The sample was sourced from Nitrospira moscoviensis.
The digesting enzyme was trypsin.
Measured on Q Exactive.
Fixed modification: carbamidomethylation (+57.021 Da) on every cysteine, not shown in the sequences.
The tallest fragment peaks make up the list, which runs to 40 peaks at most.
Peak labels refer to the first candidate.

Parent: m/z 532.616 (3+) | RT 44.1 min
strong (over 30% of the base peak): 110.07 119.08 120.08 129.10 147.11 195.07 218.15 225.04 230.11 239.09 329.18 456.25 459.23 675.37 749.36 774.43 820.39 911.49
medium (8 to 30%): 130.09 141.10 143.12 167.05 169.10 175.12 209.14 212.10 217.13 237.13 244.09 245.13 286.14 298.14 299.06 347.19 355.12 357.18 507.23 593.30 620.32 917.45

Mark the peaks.
147.11 y1 +K, 218.15 y2 +A, 347.19 y3 +E, 675.37 y6 +SLQ, 774.43 y7 +V, 911.49 y8 +H, 456.25 y8++, 230.11 b2 +TQ, 129.10 y1-H2O, 130.09 y1-NH3, 329.18 y3-H2O, 212.10 b2-H2O, 244.09 ADG internal, 286.14 DGL internal, 357.18 ADGL internal, 110.07 imm(H)

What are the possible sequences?
TQADGLVHVSLQEAK (confidence 99%)

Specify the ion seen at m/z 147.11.
m/z 147.11 = y1; the last residue (K), charge 1+.